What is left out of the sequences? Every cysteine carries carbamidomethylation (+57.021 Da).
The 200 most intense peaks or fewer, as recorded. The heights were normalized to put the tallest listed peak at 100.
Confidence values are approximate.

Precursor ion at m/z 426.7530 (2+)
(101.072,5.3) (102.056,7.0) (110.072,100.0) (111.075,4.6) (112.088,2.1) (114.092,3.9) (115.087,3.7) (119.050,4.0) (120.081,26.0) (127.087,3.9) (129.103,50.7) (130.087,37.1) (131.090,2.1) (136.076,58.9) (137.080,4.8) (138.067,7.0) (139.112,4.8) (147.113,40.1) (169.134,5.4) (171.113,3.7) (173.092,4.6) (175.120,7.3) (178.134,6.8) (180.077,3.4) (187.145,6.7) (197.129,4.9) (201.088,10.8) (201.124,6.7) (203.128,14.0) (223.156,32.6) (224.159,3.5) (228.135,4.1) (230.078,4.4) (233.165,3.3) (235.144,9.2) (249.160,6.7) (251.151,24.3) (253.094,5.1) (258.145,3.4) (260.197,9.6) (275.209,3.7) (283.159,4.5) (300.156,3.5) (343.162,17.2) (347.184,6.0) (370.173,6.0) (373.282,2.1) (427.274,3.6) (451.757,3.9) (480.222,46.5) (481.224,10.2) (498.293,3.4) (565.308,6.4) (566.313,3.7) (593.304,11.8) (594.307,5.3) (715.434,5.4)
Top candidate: HINDIIK
Posterior probability: 98%
Mods: none; Formula: C38H65N11O11; Monoisotopic mass: 851.4865 Da; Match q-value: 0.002; Precursor neutral mass: 851.491 Da; Peptide ends: one end was not made by the enzyme; Residues the ladder does not order: N3-D4
Labelled peaks: {"110.072": "immonium H", "111.075": "immonium H isotope", "129.103": "y1-H2O", "130.087": "y1-NH3", "131.090": "y1-NH3 isotope", "147.113": "y1", "223.156": "a2", "224.159": "a2 isotope", "228.135": "IN internal", "230.078": "ND internal", "251.151": "b2", "260.197": "y2", "343.162": "IND internal", "347.184": "b3-H2O", "373.282": "y3", "480.222": "b4", "481.224": "b4 isotope", "565.308": "a5", "566.313": "a5 isotope", "593.304": "b5", "594.307": "b5 isotope", "715.434": "y6"}

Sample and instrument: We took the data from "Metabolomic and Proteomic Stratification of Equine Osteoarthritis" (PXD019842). Species of origin: Equus caballus. Conditions of this sample: material: synovial fluid; extract: ProteoMiner depleted. Proteins were cut into peptides with trypsin. MS/MS acquired on Q Exactive.